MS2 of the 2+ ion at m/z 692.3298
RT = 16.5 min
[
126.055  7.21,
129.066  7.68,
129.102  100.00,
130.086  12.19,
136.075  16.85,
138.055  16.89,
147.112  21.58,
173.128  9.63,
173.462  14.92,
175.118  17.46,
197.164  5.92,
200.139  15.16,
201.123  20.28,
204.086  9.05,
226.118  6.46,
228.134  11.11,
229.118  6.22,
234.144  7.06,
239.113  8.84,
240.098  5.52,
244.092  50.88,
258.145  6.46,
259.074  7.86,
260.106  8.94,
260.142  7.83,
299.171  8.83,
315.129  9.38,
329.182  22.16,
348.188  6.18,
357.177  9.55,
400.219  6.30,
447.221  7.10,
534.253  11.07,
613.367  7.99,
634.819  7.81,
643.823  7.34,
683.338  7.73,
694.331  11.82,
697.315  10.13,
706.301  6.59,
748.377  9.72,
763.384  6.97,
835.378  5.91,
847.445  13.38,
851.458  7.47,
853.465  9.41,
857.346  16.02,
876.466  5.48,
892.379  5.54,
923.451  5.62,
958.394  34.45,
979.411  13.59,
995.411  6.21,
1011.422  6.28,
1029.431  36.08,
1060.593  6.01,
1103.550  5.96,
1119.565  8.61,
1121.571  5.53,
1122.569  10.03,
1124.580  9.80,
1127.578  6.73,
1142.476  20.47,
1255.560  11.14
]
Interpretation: KLYSWNDENSK 99%
Molecular formula: C61H90N16O21; Monoisotopic mass: 1382.6466 Da; Measured neutral mass: 1382.645 Da; Order not shown by the fragments: N6-E8
Marked peaks:
[
126.055  7.21 unassigned,
129.066  7.68 unassigned,
129.102  100.00 y1-H2O,
130.086  12.19 y1-NH3,
136.075  16.85 imm. Y,
138.055  16.89 unassigned,
147.112  21.58 y1,
173.128  9.63 unassigned,
173.462  14.92 unassigned,
175.118  17.46 unassigned,
197.164  5.92 unassigned,
200.139  15.16 unassigned,
201.123  20.28 unassigned,
204.086  9.05 unassigned,
226.118  6.46 unassigned,
228.134  11.11 unassigned,
229.118  6.22 unassigned,
234.144  7.06 y2,
239.113  8.84 unassigned,
240.098  5.52 unassigned,
244.092  50.88 unassigned,
258.145  6.46 unassigned,
259.074  7.86 unassigned,
260.106  8.94 unassigned,
260.142  7.83 unassigned,
299.171  8.83 unassigned,
315.129  9.38 unassigned,
329.182  22.16 unassigned,
348.188  6.18 y3,
357.177  9.55 unassigned,
400.219  6.30 unassigned,
447.221  7.10 unassigned,
534.253  11.07 unassigned,
613.367  7.99 unassigned,
634.819  7.81 unassigned,
643.823  7.34 unassigned,
683.338  7.73 unassigned,
694.331  11.82 unassigned,
697.315  10.13 unassigned,
706.301  6.59 y6,
748.377  9.72 unassigned,
763.384  6.97 unassigned,
835.378  5.91 unassigned,
847.445  13.38 unassigned,
851.458  7.47 unassigned,
853.465  9.41 unassigned,
857.346  16.02 unassigned,
876.466  5.48 unassigned,
892.379  5.54 y7,
923.451  5.62 unassigned,
958.394  34.45 unassigned,
979.411  13.59 y8,
995.411  6.21 unassigned,
1011.422  6.28 unassigned,
1029.431  36.08 unassigned,
1060.593  6.01 unassigned,
1103.550  5.96 unassigned,
1119.565  8.61 unassigned,
1121.571  5.53 unassigned,
1122.569  10.03 unassigned,
1124.580  9.80 unassigned,
1127.578  6.73 unassigned,
1142.476  20.47 y9,
1255.560  11.14 y10
]
Likely also present: AGDIATC[+57.0215]YSNADK [z=2] - b2 129.066 | b3 244.092 | b4 357.177 | y4 447.221 | y5 534.253 | y6 697.315 | y7 857.346 | y8 958.394 | y9 1029.431

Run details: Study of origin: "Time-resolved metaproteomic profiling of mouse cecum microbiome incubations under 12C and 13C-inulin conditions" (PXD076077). Protease: trypsin. The instrument was Orbitrap Fusion, and the fragmentation method was HCD.